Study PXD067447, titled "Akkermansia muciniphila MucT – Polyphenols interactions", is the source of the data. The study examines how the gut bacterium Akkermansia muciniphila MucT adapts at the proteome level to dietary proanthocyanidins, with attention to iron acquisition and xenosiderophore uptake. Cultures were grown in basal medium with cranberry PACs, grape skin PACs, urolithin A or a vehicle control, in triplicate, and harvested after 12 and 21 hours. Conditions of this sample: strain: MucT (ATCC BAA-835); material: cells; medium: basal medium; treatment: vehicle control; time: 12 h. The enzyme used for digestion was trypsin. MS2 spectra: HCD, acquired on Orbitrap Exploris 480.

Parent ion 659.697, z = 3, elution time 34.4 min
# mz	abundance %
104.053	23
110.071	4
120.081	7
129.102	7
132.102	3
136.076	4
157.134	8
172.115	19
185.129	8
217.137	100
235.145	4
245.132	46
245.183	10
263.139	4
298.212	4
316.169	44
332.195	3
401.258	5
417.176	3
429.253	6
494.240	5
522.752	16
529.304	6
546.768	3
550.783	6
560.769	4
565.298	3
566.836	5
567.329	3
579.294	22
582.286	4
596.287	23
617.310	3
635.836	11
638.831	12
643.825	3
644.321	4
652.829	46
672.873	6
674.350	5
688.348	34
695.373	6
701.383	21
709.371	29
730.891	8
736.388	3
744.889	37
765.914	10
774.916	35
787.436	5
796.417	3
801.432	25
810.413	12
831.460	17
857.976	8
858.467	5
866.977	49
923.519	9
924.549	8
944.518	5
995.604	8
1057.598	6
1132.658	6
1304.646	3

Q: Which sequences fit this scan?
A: MLALFGPDHATRTHAIIL, secure

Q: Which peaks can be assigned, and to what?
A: 104.053 imm. M; 110.071 imm. H; 120.081 imm. F; 132.102 y1; 157.134 int. LA-CO; 185.129 int. LA; 217.137 a2; 245.132 b2; 245.183 y2; 298.212 int. LAL; 316.169 b3; 332.195 int. ALF; 401.258 a4; 417.176 int. FGPD; 429.253 b4; 566.836 y10++; 672.873 y12++; 701.383 y13++; 765.914 y14-H2O++; 774.916 y14++; 810.413 b15++; 831.460 y15++; 857.976 y16-H2O++; 858.467 y16-NH3++; 866.977 y16++; 923.519 y17++; 995.604 y9; 1132.658 y10

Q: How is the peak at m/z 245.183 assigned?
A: The identity of the m/z 245.183 peak is y2: the last 2 residues (IL), charge 1+.

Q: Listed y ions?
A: y1, y2, y9, y10, y12, y13, y14, y15, y16 and y17.

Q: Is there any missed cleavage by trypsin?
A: Missed cleavages: 1; C-terminal to R12.

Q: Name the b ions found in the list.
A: b2, b3, b4 and b15.